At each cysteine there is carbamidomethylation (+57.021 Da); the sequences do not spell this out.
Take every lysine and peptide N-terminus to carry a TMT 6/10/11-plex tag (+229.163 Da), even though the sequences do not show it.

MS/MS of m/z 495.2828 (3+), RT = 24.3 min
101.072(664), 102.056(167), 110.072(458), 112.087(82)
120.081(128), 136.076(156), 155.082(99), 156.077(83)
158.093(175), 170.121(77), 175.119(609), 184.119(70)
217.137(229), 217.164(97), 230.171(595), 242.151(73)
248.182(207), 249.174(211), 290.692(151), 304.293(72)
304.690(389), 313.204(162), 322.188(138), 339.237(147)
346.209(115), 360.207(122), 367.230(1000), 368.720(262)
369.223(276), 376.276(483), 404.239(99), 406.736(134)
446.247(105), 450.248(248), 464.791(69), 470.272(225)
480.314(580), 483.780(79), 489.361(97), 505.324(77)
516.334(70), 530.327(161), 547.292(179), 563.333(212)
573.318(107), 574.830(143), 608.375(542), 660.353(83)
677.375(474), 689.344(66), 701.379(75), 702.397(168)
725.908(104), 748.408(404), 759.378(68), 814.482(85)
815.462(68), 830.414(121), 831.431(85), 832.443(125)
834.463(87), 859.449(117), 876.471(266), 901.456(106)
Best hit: HLQQANIQFR
Confidence: 0.99
Modifications: only the fixed ones
Formula: C63[13C]4H107N20[15N]O17
Bonds covered: 9 of 9
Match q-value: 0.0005
Specificity: one end was not made by the enzyme
Order not fixed by the main ion series: none
Interpreted peaks: 175.119 y1, 322.188 y2, 450.248 y3, 563.333 y4, 677.375 y5, 748.408 y6, 876.471 y7, 367.230 b1, 184.119 b1²⁺, 480.314 b2, 608.375 b3, 304.690 b3²⁺, 368.720 b4²⁺, 404.239 b5²⁺, 158.093 y1-NH3, 660.353 y5-NH3, 859.449 y7-NH3, 360.207 b4-NH3²⁺, 573.318 b8-NH3²⁺, 339.237 a1, 242.151 LQ internal, 101.072 immonium Q, 110.072 immonium H, 112.087 immonium R-NH3, 120.081 immonium F, 230.171 intact tag

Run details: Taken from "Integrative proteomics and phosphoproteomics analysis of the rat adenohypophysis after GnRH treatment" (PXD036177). The material is from Rattus norvegicus. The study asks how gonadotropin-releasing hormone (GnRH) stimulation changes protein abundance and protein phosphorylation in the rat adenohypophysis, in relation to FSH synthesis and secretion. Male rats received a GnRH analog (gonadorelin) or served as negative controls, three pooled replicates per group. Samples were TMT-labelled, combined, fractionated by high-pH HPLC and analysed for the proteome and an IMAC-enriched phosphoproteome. Conditions of this sample: material: adenohypophysis; multiplexed conditions: negative control and GnRH (gonadorelin) treated. For digestion, trypsin was used. Which instrument and fragmentation? Q Exactive HF and HCD.